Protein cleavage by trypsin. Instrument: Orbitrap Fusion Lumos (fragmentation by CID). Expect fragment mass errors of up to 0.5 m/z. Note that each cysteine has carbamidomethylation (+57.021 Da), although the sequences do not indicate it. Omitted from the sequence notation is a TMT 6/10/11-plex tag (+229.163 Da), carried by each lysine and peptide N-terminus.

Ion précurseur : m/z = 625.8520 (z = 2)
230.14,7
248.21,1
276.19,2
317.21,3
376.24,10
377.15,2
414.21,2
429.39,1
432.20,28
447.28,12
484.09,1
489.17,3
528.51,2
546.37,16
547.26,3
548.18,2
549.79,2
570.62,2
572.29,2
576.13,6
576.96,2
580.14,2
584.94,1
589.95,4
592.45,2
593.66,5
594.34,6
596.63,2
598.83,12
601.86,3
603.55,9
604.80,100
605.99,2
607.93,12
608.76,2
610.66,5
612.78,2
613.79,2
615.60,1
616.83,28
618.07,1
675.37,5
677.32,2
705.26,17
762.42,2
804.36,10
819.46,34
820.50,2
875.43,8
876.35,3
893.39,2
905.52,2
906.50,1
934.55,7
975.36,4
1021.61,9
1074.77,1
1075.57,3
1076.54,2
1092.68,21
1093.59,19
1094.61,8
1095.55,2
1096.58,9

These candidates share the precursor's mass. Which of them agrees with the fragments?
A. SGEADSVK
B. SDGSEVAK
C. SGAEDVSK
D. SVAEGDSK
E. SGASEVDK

Choice B (SDGSEVAK). Matched fragment ions of the b and y series: 5 for A, 14 for B, 5 for C, 5 for D and 5 for E.

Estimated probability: 99%
Peak annotations: b1 317.21 | y1 376.24 | y1 isotope 377.15 | b2 432.20 | y2 447.28 | b3 489.17 | y3 546.37 | y3 isotope 547.26 | b4 576.13 | b4 isotope 576.96 | precursor-H2O++ 616.83 | y4 675.37 | b5 705.26 | y5 762.42 | b6 804.36 | y6 819.46 | y6 isotope 820.50 | b7 875.43 | b7 isotope 876.35 | y7 934.55